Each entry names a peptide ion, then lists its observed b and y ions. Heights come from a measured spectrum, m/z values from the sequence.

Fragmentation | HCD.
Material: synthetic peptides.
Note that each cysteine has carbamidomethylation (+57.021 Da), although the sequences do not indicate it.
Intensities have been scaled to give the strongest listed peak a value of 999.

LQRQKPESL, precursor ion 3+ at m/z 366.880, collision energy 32
132.10 / 999 = y1;
219.13 / 430 = y2;
242.15 / 150 = b2;
263.66 / 30 = b4 2+;
327.71 / 60 = b5 2+;
376.23 / 140 = b6 2+;
398.25 / 450 = b3;
429.25 / 90 = y7 2+;
440.75 / 140 = b7 2+;
445.23 / 150 = y4;
484.27 / 330 = b8 2+;
493.27 / 370 = y8 2+;
526.31 / 519 = b4;
573.32 / 40 = y5;
654.40 / 629 = b5

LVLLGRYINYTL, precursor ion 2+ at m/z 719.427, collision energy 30
132.10 / 140 = y1;
213.16 / 999 = b2;
233.15 / 669 = y2;
326.24 / 460 = b3;
396.21 / 40 = y3;
439.33 / 30 = b4;
521.82 / 60 = b9 2+;
603.36 / 50 = b10 2+;
652.45 / 90 = b6;
653.88 / 50 = b11 2+;
662.88 / 100 = y11 2+;
815.51 / 140 = b7;
928.60 / 390 = b8;
942.50 / 30 = y7;
999.53 / 470 = y8;
1042.64 / 629 = b9;
1112.61 / 370 = y9;
1205.70 / 360 = b10;
1225.69 / 559 = y10;
1306.75 / 40 = b11

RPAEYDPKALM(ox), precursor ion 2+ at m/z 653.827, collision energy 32
166.05 / 190 = y1;
254.16 / 10 = b2;
279.14 / 130 = y2;
350.17 / 40 = y3;
454.24 / 40 = b4;
478.27 / 10 = y4;
479.24 / 20 = b8 2+;
514.76 / 170 = b9 2+;
571.30 / 80 = b10 2+;
575.32 / 240 = y5;
617.30 / 30 = b5;
732.33 / 999 = b6;
829.38 / 50 = b7;
957.48 / 90 = b8;
1028.52 / 50 = b9;
1141.60 / 10 = b10

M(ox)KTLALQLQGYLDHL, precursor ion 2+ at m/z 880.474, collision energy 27
269.16 / 562 = y2;
276.14 / 999 = b2;
377.19 / 500 = b3;
384.19 / 312 = y3;
490.27 / 312 = b4;
497.27 / 250 = y4;
561.31 / 375 = b5;
660.34 / 125 = y5;
674.39 / 437 = b6;
717.36 / 624 = y6;
802.45 / 250 = b7;
806.96 / 125 = y14 2+;
814.93 / 375 = b14 2+;
845.42 / 312 = y7;
915.53 / 187 = b8;
958.50 / 500 = y8;
1043.59 / 187 = b9;
1086.56 / 500 = y9;
1199.64 / 749 = y10;
1263.68 / 62 = b11;
1270.68 / 687 = y11;
1376.76 / 62 = b12;
1383.76 / 437 = y12;
1484.81 / 624 = y13;
1491.79 / 187 = b13

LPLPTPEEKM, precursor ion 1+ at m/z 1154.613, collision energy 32
211.14 / 170 = b2;
278.15 / 100 = y2;
324.23 / 100 = b3;
407.20 / 110 = y3;
421.28 / 50 = b4;
522.33 / 150 = b5;
536.24 / 70 = y4;
633.29 / 999 = y5;
734.34 / 70 = y6;
748.42 / 60 = b7;
831.39 / 829 = y7;
877.47 / 80 = b8;
944.48 / 110 = y8;
1005.56 / 160 = b9;
1041.53 / 180 = y9

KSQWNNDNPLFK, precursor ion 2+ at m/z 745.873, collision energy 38
147.11 / 509 = y1;
216.13 / 110 = b2;
294.18 / 859 = y2;
344.19 / 130 = b3;
407.27 / 80 = y3;
504.32 / 629 = y4;
530.27 / 100 = b4;
618.36 / 130 = y5;
733.39 / 70 = y6;
758.36 / 60 = b6;
847.43 / 70 = y7;
873.38 / 410 = b7;
961.47 / 150 = y8;
987.43 / 999 = b8;
1147.55 / 130 = y9;
1362.64 / 70 = y11

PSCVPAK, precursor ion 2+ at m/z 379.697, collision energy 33
147.11 / 310 = y1;
185.09 / 80 = b2;
218.15 / 150 = y2;
315.20 / 999 = y3;
345.12 / 160 = b3;
414.27 / 80 = y4;
444.19 / 180 = b4;
541.24 / 20 = b5;
574.30 / 70 = y5;
661.33 / 340 = y6

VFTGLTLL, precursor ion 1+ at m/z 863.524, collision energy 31
132.10 / 240 = y1;
245.19 / 699 = y2;
247.14 / 999 = b2;
346.23 / 380 = y3;
348.19 / 599 = b3;
405.21 / 699 = b4;
518.30 / 679 = b5;
617.39 / 140 = y6;
619.34 / 859 = b6;
732.43 / 340 = b7